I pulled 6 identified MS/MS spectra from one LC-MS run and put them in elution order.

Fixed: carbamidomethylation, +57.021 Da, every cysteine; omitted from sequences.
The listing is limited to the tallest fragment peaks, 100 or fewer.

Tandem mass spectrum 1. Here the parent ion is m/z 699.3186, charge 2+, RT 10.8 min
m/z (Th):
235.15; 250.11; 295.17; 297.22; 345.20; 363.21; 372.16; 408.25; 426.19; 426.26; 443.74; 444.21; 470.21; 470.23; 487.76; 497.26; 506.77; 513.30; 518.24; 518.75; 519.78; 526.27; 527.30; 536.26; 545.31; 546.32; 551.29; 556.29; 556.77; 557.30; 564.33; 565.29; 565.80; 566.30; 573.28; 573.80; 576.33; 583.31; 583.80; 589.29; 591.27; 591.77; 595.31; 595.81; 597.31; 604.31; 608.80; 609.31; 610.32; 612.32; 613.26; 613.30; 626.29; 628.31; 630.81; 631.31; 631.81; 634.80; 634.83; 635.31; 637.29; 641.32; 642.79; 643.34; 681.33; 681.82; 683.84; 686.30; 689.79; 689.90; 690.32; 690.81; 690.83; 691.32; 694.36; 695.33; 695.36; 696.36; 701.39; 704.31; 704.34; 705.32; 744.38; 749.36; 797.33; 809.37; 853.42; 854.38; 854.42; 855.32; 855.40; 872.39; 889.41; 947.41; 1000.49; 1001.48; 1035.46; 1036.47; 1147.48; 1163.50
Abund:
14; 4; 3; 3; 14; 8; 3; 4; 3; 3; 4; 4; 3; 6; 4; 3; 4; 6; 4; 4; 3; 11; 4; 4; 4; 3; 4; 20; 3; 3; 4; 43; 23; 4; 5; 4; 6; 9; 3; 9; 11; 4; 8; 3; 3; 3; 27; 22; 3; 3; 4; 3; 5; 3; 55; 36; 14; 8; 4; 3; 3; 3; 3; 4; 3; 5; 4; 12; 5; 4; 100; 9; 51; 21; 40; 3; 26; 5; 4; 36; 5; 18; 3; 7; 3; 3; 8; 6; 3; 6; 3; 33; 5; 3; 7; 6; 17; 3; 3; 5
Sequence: HPQPEDPAKESY (prob. 0.99)
Intensity explained: 45%; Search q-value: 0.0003; From protein: S-arrestin (SAG, P10523); Organism: Homo sapiens; Order not fixed by the main ion series: P4-E5
Marked peaks: 235.15 b2+, 345.20 b3-H2O+, 363.21 b3+, 526.27 y4+, 527.30 y4+ isotope, 565.29 b10++, 589.29 b5+, 597.31 y5+, 608.80 b11++, 630.81 y11++, 686.30 b6-H2O+, 690.32 p-H2O++, 694.36 y6+, 695.33 y6+ isotope, 704.31 b6+, 809.37 y7+, 872.39 b8+, 1000.49 b9+, 1035.46 y9+, 1036.47 y9+ isotope, 1163.50 y10+

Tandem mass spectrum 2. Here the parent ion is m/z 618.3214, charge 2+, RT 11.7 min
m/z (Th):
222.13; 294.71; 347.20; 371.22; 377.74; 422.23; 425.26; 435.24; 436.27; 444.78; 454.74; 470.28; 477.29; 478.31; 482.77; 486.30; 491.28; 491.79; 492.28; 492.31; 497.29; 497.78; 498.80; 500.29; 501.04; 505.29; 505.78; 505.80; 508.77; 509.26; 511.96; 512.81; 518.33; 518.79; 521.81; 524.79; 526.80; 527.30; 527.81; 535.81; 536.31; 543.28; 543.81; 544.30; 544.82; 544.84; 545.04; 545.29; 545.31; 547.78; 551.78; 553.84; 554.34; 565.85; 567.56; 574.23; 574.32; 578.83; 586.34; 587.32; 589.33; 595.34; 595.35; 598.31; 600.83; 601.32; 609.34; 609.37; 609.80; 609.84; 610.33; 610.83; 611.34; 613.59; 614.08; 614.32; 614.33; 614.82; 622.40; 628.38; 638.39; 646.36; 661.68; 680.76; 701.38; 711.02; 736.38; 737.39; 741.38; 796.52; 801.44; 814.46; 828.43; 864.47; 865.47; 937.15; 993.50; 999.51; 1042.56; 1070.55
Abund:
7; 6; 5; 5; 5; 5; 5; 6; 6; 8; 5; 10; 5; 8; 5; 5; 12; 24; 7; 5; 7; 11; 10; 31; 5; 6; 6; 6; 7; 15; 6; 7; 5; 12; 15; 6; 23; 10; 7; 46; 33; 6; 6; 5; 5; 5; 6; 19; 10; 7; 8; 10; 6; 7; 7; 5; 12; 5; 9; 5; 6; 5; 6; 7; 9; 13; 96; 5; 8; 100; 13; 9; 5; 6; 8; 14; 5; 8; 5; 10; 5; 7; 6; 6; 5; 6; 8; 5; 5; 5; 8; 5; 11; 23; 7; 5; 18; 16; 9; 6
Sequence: ELEKRASGQAF (prob. 0.99)
Intensity explained: 31%; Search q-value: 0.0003; From protein: Stathmin (STMN1, P16949); Organism: Homo sapiens; Order not fixed by the main ion series: R5-A6, G8-Q9
Marked peaks: 347.20 y3-H2O+, 422.23 y4+, 491.28 y5-H2O+ or b9-H2O++, 500.29 b4+, 509.26 y5+, 535.81 b10++, 553.84 y10++, 609.34 p-H2O++, 628.38 a5+, 638.39 b5-H2O+, 736.38 y7+, 796.52 b7-H2O+, 814.46 b7+, 864.47 y8+, 865.47 y8+ isotope, 993.50 y9+, 999.51 b9+, 1042.56 a10+, 1070.55 b10+

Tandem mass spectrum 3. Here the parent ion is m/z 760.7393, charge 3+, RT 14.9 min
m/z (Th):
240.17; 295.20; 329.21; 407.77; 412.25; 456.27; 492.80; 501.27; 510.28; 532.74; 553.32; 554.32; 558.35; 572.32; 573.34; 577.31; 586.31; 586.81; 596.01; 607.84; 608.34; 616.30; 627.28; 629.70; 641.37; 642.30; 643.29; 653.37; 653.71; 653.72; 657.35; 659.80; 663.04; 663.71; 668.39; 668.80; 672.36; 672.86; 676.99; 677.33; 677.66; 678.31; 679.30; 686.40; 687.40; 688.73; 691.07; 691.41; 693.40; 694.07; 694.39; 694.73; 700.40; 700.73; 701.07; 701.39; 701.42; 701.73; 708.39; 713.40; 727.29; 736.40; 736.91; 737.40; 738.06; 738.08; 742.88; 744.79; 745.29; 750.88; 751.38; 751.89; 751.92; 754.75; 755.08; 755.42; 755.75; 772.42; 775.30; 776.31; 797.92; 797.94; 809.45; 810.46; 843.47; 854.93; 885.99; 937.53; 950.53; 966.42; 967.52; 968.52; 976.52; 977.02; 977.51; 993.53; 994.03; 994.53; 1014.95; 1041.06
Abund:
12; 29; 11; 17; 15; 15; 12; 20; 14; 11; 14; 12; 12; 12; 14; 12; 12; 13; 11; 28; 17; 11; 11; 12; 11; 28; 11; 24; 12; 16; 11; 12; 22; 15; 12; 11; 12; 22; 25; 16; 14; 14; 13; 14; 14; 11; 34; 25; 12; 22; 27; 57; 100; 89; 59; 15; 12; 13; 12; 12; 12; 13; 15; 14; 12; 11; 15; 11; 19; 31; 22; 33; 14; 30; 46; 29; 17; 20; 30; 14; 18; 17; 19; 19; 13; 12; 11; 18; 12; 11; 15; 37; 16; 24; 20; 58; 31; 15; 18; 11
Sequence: AEKTKQGVTEAAEKTKEGVLY (prob. 0.99)
Intensity explained: 23%; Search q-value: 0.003; From protein: Beta-synuclein (SNCB, Q16143); Organism: Homo sapiens; Order not fixed by the main ion series: A1-K3, T4-K5, G7-A11, K16-V19
Marked peaks: 295.20 y2+, 329.21 b3+, 412.25 b4-H2O+, 558.35 b5+, 572.32 b11++, 607.84 b12++, 668.39 b6-H2O+, 672.36 b13++, 686.40 b6+, 700.40 b20+++, 708.39 y6+, 736.40 b14++, 755.08 p-H2O+++, 797.92 y15++, 809.45 y7+, 937.53 y8+, 976.52 y18++, 993.53 b19++

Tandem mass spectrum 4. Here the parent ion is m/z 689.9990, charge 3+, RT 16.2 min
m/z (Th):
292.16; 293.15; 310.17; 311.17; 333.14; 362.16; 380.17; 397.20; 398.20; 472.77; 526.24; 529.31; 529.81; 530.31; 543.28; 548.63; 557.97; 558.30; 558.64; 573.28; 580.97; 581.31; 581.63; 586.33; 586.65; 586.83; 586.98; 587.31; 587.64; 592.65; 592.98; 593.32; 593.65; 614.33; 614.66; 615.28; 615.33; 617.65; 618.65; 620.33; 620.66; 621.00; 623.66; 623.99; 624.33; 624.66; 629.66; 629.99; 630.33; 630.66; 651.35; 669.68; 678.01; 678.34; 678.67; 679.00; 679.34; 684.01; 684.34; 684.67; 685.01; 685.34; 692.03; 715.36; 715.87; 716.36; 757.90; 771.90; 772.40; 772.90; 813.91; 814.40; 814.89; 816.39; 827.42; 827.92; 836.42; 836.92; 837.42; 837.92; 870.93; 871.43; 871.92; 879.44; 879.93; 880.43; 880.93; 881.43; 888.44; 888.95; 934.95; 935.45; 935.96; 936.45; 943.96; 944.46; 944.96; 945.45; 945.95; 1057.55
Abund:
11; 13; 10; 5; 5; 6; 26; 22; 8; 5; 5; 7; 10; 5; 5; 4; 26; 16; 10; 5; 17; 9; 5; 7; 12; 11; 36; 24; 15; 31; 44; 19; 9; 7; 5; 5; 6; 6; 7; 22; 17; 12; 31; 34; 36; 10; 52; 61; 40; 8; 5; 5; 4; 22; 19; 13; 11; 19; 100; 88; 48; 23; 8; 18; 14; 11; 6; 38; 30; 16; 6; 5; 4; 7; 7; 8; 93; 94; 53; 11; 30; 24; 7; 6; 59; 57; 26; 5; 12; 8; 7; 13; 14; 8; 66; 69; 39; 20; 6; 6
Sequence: RTGEEDKKINEELESQY (prob. 0.99)
Intensity explained: 28%; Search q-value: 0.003; From protein: Small acidic protein (SMAP, O00193); Organism: Homo sapiens; Order not fixed by the main ion series: R1-E5, D6-K7
Marked peaks: 292.16 y2-H2O+, 293.15 y2-NH3+, 310.17 y2+, 380.17 y3-NH3+, 397.20 y3+, 472.77 b8++, 526.24 y4+, 529.31 b9++, 573.28 b5+, 586.65 b10++, 629.99 b16+++, 684.34 p-H2O+++, 715.36 b12++, 771.90 b13++, 816.39 b7+, 836.42 b14++, 879.44 y7-H2O+, 879.93 b15++, 943.96 b16++, 1057.55 b9+

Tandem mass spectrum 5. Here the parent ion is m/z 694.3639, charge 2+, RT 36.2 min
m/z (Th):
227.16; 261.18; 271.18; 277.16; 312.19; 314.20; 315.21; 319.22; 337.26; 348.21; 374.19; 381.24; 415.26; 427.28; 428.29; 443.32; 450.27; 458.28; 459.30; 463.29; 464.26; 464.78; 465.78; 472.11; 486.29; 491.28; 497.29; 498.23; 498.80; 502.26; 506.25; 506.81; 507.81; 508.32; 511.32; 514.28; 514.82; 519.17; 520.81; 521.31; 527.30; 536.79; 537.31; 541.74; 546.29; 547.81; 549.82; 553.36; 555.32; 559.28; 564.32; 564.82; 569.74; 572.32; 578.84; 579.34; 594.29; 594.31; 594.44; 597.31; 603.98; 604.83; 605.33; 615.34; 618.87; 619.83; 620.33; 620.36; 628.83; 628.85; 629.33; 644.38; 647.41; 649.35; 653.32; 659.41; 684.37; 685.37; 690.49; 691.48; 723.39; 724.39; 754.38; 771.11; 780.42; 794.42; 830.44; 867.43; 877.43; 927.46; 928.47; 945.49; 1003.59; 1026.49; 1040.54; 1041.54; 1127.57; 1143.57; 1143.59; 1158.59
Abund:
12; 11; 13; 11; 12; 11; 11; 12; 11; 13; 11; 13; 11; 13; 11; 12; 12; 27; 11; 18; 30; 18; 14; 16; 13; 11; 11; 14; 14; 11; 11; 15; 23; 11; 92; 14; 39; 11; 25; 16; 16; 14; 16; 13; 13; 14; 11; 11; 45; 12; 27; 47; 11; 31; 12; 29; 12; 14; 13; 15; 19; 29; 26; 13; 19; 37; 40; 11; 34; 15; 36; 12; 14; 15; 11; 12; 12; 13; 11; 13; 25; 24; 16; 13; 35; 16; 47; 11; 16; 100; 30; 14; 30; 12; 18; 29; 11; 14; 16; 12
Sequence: PRASVPDGFLSEL (prob. 0.99)
Intensity explained: 22%; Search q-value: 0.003; From protein: Macrophage migration inhibitory factor (MIF, P14174); Organism: Homo sapiens; Order not fixed by the main ion series: P1-V5, G8-F9
Marked peaks: 261.18 y2+, 348.21 y3+, 464.26 b9++, 511.32 b5+, 628.83 b12++, 685.37 p-H2O++, 723.39 b7+, 780.42 y7+, 877.43 y8+, 927.46 b9+, 928.47 b9+ isotope, 1040.54 b10+, 1127.57 b11+

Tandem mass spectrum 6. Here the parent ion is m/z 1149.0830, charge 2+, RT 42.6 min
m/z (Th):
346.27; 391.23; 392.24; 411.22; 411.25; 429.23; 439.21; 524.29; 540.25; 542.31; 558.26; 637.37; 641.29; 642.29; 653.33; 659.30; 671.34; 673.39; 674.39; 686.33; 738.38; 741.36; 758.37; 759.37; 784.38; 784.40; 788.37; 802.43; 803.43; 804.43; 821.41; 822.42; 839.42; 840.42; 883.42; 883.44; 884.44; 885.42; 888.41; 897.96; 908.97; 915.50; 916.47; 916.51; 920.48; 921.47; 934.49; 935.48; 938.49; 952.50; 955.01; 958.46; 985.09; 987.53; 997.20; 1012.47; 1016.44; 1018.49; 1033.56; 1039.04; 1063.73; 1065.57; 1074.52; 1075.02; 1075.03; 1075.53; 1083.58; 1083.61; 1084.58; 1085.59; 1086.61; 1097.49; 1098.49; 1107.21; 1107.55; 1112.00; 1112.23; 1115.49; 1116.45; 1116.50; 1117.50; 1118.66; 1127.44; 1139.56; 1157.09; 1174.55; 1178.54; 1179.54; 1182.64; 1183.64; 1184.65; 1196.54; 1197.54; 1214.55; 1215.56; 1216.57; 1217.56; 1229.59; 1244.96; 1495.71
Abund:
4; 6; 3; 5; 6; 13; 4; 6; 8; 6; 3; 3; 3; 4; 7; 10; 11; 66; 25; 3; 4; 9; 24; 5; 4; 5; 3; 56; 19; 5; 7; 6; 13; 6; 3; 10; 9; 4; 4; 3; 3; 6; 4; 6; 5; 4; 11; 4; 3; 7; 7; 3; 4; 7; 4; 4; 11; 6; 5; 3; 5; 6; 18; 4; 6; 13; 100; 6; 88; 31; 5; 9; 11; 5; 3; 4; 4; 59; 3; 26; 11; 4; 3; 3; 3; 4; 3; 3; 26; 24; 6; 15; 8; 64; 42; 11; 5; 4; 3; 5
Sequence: TTEPTEVEEVVPALEPTETLL (prob. 0.99)
Intensity explained: 54%; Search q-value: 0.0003; From protein: Bcl-2-like protein 13 (BCL2L13, Q9BXK5); Organism: Homo sapiens; Order not fixed by the main ion series: T1-P4, T5-E6, P12-A13, P16-E18, T19-L21
Marked peaks: 346.27 y3+, 411.25 b4-H2O+, 429.23 b4+, 641.29 b6-H2O+, 659.30 b6+, 673.39 y6+, 674.39 y6+ isotope, 741.36 b7-NH3+, 758.37 b7+, 759.37 b7+ isotope, 784.40 y7-H2O+, 802.43 y7+, 803.43 y7+ isotope, 915.50 y8+, 916.47 y8+ isotope, 1016.44 b9+, 1065.57 y10-H2O+, 1083.58 y10+, 1097.49 b10-H2O+, 1115.49 b10+, 1116.45 b10+ isotope, 1182.64 y11+, 1183.64 y11+ isotope, 1196.54 b11-H2O+, 1197.54 b11-H2O+ isotope, 1214.55 b11+, 1215.56 b11+ isotope, 1495.71 b14+

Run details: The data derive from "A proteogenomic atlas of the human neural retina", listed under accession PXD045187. The sample was taken from Homo sapiens. Proteogenomic atlas of the healthy human neural retina, combining long-read RNA sequencing, whole-genome sequencing and shotgun proteomics to find novel transcript and protein isoforms. Neural retina from three donors without visual impairment was digested with several proteases to maximise coverage and searched against a custom database of predicted novel open reading frames. Retina homogenised, reduced/alkylated, in-solution digestion with trypsin, chymotrypsin or LysC+AspN; Evosep One C18 (30 samples/day), timsTOF Pro 2, positive mode dda-PASEF. The sample: material: neural retina; clinical group: healthy (no visual impairment). Enzyme: chymotrypsin. The experiment used timsTOF Pro 2 as its mass spectrometer. The fragment scans are low resolution (about ±0.5 m/z).